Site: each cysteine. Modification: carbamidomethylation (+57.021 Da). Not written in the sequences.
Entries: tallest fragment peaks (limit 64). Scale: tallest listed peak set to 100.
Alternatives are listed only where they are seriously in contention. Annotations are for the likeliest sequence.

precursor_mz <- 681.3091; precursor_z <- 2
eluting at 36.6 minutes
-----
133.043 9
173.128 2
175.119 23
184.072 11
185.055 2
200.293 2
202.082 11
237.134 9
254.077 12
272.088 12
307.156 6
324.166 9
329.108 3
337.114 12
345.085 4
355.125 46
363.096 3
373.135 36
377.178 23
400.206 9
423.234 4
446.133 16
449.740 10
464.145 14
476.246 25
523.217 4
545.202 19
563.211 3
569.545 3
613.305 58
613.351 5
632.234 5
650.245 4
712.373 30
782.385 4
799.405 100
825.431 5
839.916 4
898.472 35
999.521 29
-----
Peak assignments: y1 (175.119); y3 (377.178); y4 (476.246); y5 (613.305); y6 (712.373); y7 (799.405); y7^2 (400.206); y8 (898.472); y8^2 (449.740); y9 (999.521); b3 (363.096); b4 (464.145); b5 (563.211); b6 (650.245); y7-NH3 (782.385); b2-H2O (185.055); b3-H2O (345.085); b4-H2O (446.133); b5-H2O (545.202); b6-H2O (632.234); int VH (237.134); int SVH (324.166); int VSVH (423.234); imm(C(cam)) (133.043)
Plausible peptides: {"(fo)-SSCTVSVHVSDR": "85%"}
Modified residues: formylation on the N-terminus
Molecular formula: C53H88N18O22S
Theoretical neutral mass: 1360.6041 Da
Error: -0.4 ppm
Share of listed intensity explained: 72%
Taxon: Mus musculus
Observed mass: 1360.604 Da

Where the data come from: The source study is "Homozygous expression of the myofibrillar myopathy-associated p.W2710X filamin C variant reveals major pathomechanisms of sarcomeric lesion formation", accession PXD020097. The sample originates from Mus musculus. Experimental condition: material: soleus muscle fiber sarcoplasm, laser-microdissected; extract: tryptic digest. For digestion, trypsin was used. Run on Q Exactive.